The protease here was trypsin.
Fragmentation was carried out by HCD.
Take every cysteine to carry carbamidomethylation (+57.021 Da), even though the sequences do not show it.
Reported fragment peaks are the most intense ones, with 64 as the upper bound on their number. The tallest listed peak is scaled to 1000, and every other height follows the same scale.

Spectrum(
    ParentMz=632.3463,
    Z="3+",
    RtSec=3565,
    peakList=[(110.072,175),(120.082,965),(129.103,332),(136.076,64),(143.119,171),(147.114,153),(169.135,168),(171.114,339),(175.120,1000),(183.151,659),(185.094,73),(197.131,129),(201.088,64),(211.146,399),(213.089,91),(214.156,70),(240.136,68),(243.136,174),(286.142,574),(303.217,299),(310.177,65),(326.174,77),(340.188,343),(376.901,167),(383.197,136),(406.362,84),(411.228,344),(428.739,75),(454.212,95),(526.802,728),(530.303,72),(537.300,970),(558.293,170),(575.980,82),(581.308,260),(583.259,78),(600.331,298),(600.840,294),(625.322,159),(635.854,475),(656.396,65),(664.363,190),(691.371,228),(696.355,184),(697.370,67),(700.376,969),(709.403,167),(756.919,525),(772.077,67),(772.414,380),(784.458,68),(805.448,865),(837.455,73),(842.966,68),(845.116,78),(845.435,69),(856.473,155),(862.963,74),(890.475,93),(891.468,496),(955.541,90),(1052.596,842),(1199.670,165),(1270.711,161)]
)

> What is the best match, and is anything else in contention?
LGDPLEAFPVFKKYDR (confidence 0.99)

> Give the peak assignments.
175.120 y1 | 581.308 y4 | 709.403 y5 | 856.473 y6 | 428.739 y6^2 | 955.541 y7 | 1052.596 y8 | 526.802 y8^2 | 1199.670 y9 | 600.331 y9^2 | 1270.711 y10 | 635.854 y10^2 | 700.376 y11^2 | 756.919 y12^2 | 805.448 y13^2 | 537.300 y13^3 | 862.963 y14^2 | 891.468 y15^2 | 171.114 b2 | 286.142 b3 | 383.197 b4 | 625.322 b6 | 696.355 b7 | 691.371 y11-H2O^2 | 143.119 a2 | 169.135 int(PV-CO) | 183.151 int(PL-CO) | 185.094 int(DP-CO) | 197.131 int(PV) | 201.088 int(EA) | 211.146 int(PL) | 213.089 int(DP) | 243.136 int(LE) | 326.174 int(DPL) | 340.188 int(PLE) | 411.228 int(PLEA) | 558.293 int(PLEAF) | 120.082 F immonium | 136.076 Y immonium